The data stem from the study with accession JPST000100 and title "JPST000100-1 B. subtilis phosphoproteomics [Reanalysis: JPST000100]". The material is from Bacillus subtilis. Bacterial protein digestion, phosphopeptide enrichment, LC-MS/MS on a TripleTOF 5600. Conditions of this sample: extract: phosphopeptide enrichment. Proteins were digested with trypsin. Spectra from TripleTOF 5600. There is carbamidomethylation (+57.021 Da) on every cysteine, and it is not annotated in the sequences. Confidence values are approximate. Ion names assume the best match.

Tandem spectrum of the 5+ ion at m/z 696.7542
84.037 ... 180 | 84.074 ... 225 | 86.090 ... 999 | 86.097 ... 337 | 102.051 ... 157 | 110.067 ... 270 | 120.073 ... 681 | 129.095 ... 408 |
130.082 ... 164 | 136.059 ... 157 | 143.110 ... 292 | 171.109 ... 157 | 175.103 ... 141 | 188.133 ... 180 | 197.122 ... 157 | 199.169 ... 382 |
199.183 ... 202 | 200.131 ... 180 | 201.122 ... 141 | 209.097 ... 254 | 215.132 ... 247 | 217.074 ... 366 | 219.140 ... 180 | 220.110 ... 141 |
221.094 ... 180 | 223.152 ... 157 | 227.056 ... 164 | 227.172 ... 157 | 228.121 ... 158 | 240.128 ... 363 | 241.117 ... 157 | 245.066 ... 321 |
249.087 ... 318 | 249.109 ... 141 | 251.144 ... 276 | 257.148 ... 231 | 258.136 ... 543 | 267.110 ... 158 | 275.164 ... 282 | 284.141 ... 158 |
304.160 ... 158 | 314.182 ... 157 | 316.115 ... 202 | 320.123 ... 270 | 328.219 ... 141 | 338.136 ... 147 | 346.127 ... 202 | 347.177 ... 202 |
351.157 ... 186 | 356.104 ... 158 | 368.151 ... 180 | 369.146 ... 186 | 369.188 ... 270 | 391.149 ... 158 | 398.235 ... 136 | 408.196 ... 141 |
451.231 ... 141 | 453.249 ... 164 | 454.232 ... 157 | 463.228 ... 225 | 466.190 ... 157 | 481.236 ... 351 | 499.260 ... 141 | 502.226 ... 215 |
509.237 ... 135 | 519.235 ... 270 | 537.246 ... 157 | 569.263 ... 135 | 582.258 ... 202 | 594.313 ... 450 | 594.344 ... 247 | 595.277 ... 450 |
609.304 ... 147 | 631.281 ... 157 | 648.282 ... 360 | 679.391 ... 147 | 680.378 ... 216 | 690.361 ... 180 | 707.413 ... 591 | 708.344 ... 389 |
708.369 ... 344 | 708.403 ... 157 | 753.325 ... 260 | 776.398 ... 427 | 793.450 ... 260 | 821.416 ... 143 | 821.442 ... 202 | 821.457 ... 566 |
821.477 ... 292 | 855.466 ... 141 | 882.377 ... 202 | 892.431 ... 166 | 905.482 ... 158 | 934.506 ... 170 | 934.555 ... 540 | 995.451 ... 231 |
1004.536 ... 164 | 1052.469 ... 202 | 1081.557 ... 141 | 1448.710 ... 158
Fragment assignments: y4 at 519.235, y5 +E at 648.282, y12 at 1448.710, b2 +IL at 227.172, b3 +T at 328.219, b5 +EH at 594.313, b6 +L at 707.413, b7 +N at 821.457, a2 at 199.183, a7 at 793.450, imm L/I at 86.097
Best match: ILTEHLNIFVGLTDEAQHAEIMVEKEEDQK [0.90]
Modifications: none; Chemical formula: C152H243N39O52S; Theoretical neutral mass: 3478.7290 Da; Error: +1.6 ppm; Explained intensity: 15%; Observed mass: 3478.735 Da; Residues the ladder does not order: E4-H5, I8-H18, A19-K25, E27-K30